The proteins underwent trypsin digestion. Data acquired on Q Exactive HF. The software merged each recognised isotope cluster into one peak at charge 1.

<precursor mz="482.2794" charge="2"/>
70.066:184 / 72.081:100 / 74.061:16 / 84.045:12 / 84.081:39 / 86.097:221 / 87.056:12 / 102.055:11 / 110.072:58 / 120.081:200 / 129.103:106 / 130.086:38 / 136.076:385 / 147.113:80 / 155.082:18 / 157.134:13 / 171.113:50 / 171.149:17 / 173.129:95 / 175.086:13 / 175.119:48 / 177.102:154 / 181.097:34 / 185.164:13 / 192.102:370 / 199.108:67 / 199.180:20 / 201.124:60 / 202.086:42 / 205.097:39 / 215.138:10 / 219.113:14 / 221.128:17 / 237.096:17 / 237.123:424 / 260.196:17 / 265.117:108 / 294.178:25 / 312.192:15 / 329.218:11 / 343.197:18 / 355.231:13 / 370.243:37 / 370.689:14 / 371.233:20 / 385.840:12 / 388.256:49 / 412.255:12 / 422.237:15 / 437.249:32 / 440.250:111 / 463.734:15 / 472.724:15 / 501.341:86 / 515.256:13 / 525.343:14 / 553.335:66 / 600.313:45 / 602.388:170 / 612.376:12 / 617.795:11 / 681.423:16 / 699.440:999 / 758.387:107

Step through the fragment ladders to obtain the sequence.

At charge 2+, a precursor m/z of 482.2794 gives a neutral mass of 962.544 Da.

y series from the C-terminal end, starting value H2O + H+ (19.018):
y1 147.113: +128.095 = K
y2 260.196: +113.083 = L/I
y3 388.256: +128.060 = Q
y4 501.341: +113.085 = L/I
y5 602.388: +101.047 = T
y6 699.440: +97.052 = P
Remainder from the last y ion to MH+: 264.11 = a mass that would fit T + Y

Putting the steps together: {264.11}PTLQLK. This is not a full sequence. L is written for L/I.

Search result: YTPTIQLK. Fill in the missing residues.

264.11: YT, 264.111 by calculation
The whole peptide comes to 962.544 Da, against 962.544 measured.

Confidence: 99%
Explained peaks:
| m/z | ion |
|---|---|
| 147.11 | y1 +K |
| 260.20 | y2 +L |
| 388.26 | y3 +Q |
| 501.34 | y4 +I |
| 602.39 | y5 +T |
| 699.44 | y6 +P |
| 265.12 | b2 +YT |
| 129.10 | y1-H2O |
| 130.09 | y1-NH3 |
| 370.24 | y3-H2O |
| 371.23 | y3-NH3 |
| 681.42 | y6-H2O |
| 237.12 | a2 |
| 171.11 | int TP-CO |
| 181.10 | int TP-H2O |
| 199.11 | int TP |
| 215.14 | int TI |
| 312.19 | int PTI |
| 343.20 | int TIQ |
| 440.25 | int PTIQ |
| 553.34 | int PTIQL |
| 70.07 | immonium P |
| 74.06 | immonium T |
| 84.05 | immonium Q-NH3 |
| 84.08 | immonium K-NH3 |
| 86.10 | immonium L/I |
| 136.08 | immonium Y |